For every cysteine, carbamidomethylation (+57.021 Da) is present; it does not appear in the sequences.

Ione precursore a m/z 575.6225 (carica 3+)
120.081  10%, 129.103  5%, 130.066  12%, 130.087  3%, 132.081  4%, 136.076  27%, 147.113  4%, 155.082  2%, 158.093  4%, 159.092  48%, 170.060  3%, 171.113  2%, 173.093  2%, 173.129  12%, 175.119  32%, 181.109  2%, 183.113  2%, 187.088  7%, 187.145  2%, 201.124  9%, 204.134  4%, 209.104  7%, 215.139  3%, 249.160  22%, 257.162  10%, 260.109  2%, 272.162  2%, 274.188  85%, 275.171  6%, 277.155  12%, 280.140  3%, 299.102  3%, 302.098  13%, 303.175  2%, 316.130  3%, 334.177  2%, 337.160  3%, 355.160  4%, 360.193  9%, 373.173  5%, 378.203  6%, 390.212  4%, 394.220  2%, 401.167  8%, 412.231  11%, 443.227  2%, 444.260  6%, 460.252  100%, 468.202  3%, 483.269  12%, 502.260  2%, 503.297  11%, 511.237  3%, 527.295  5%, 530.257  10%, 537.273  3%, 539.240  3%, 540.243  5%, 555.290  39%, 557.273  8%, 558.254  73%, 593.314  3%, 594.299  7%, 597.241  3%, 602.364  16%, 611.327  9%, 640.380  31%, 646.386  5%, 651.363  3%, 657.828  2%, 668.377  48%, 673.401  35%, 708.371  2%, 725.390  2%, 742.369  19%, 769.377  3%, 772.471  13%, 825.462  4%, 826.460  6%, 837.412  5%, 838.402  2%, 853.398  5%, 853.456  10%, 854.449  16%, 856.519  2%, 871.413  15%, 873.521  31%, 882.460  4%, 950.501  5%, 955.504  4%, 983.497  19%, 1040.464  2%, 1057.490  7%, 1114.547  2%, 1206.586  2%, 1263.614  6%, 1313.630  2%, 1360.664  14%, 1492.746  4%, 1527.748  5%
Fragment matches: y1 +K at 147.113, y2 +G at 204.134, y3 +A at 275.171, y4 +H at 412.231, y5 +A at 483.269, y6 +Q at 611.327, y7 +M at 742.369, y8 +E at 871.413, y9 +W at 1057.490, b4 at 555.290, b5 +I at 668.377, b6 +W at 854.449, b7 +E at 983.497, b8 +M at 1114.547, b10 +QA at 1313.630, y1-H2O at 129.103, y1-NH3 at 130.087, y3-H2O at 257.162, y4-H2O at 394.220, y6-NH3 at 594.299, y8-H2O at 853.398, y9-NH3 at 1040.464, a4 at 527.295, a5 at 640.380, a6 at 826.460, a7 at 955.504, int AHA at 280.140, int QAH at 337.160, int MQAH at 468.202, int EQIW at 557.273, imm W at 159.092
What it could be:
- [Formyl]-LREQIWEMQAHAGK	80%
Neutral mass: 1723.846 Da

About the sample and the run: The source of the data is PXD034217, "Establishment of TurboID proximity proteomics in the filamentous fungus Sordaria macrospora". The sample was sourced from Sordaria macrospora. Experimental condition: material: mycelium; medium: Sordaria Westergaard's medium with 50 nM biotin and 40 mg/L arginine; time: 4 days growth; treatment: biotin boost 10 µM, 30 min; extract: biotin affinity purification (Strep-Tactin). Protein digestion was performed with trypsin. Instrument of acquisition: Q Exactive HF. Fragment m/z values are singly charged equivalents where a charge could be assigned, and as recorded otherwise.